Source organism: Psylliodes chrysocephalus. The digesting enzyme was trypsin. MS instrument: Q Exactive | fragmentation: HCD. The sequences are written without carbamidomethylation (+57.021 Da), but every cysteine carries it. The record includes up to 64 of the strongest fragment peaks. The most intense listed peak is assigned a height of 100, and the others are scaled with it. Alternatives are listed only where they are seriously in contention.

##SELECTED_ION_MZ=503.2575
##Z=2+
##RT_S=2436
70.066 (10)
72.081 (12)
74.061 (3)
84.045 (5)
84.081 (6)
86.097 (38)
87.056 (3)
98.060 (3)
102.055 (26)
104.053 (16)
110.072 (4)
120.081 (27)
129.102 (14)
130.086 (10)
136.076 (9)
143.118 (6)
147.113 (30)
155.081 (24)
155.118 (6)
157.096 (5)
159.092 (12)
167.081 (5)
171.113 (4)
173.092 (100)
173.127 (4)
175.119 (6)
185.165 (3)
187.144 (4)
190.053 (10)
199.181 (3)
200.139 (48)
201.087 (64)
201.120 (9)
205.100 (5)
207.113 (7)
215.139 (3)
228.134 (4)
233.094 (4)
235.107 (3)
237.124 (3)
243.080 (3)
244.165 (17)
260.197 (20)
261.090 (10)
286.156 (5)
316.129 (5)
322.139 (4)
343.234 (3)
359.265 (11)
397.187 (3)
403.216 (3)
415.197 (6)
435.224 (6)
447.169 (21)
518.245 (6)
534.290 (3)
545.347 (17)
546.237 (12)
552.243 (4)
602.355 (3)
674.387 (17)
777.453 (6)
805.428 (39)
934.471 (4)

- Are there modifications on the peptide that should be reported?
  None.

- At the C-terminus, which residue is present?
  Lysine (K).

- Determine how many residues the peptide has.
  The peptide has 8 residues.

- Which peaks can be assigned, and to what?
  imm. V at 72.081 | imm. E-H2O at 84.045 | imm. K-NH3 at 84.081 | imm. L/I at 86.097 | imm. E at 102.055 | imm. M at 104.053 | y1-H2O at 129.102 | y1-NH3 at 130.086 | y1 at 147.113 | imm. W at 159.092 | a2 at 173.092 | b2 at 201.087 | int EM-CO at 233.094 | int EM-H2O at 243.080 | y2 at 260.197 | int EM at 261.090 | int WV at 286.156 | int EW at 316.129 | y3 at 359.265 | int EWV-H2O at 397.187 | y6²⁺ at 403.216 | int EWV at 415.197 | int MEW at 447.169 | y4 at 545.347 | int MEWV at 546.237 | y5 at 674.387 | y6 at 805.428 | y7 at 934.471

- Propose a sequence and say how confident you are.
  AEMEWVIK, very high